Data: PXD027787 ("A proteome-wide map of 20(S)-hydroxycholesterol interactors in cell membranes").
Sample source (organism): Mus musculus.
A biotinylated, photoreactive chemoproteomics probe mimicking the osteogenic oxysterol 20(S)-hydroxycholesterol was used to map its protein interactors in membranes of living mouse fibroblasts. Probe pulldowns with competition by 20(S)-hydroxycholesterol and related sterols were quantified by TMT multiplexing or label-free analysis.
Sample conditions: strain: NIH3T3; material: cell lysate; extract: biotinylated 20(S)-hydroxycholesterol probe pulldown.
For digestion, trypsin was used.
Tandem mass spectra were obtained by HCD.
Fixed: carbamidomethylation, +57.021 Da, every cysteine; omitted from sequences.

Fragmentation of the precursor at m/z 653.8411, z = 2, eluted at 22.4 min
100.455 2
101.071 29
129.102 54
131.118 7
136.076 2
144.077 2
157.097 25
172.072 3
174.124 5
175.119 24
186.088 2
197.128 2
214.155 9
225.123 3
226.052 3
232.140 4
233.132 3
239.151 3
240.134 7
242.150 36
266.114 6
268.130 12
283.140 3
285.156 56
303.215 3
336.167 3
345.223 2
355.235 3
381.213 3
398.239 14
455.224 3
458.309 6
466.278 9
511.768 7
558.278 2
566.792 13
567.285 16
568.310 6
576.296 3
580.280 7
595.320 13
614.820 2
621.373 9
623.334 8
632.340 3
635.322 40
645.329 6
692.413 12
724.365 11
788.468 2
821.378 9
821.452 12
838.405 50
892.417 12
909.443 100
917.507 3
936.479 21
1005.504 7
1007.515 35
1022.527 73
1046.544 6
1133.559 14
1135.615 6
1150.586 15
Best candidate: [Carbamyl]-IQLANEEYKR
Assignment confidence: likely, 80%
Also possible: something unlisted, long shot, 20%
Neutral mass: 1305.668 Da
Assigned peaks: y7 909.443 | y8 1022.527 | b2 285.156 | a1 129.102 | y6 838.405 | QL internal 242.150 | imm(Q) 101.071 | b1 157.097 | y1 175.119 | y9-NH3++ 567.285 | y9 1150.586 | y9-NH3 1133.559 | b3 398.239 | y4 595.320 | y7-NH3 892.417 | b2-NH3 268.130 | y5 724.365 | y6-NH3 821.378 | y3 466.278 | QL-CO internal 214.155 | y8-NH3 1005.504 | y8++ 511.768 | precursor-NH3++ 645.329 | y2 303.215 | b3-NH3 381.213 | y7++ 455.224 | imm(Y) 136.076 | b9-NH3++ 558.278 | AN internal 186.088